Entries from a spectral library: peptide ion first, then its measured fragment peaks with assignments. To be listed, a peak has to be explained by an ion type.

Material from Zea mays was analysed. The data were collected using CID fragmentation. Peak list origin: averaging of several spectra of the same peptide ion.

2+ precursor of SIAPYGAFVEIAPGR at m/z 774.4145
<pre>
329.187[9] (y(3))
400.224[18] (y(4))
513.308[12] (y(5))
638.829[100] (y(12) 2+)
642.348[29] (y(6))
674.346[51] (y(13) 2+)
741.418[19] (y(7))
888.482[24] (y(8))
959.518[11] (y(9))
1016.541[21] (y(10))
1179.606[14] (y(11))
1276.658[18] (y(12))
</pre>
Assignment confidence: 0.99

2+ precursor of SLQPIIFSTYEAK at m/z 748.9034
<pre>
201.122[23] (b(2))
211.143[22] (internal PI)
218.147[14] (y(2))
324.226[14] (internal PII)
329.179[26] (b(3))
471.292[9] (internal PIIF)
510.252[12] (y(4))
584.808[32] (y(10) 2+)
611.298[13] (y(5))
639.835[34] (y(11)-H2O 2+)
698.331[36] (y(6))
845.399[56] (y(7))
958.482[40] (y(8))
1071.565[15] (y(9))
1168.619[100] (y(10))
1279.654[7] (b(11))
</pre>
Assignment confidence: 0.99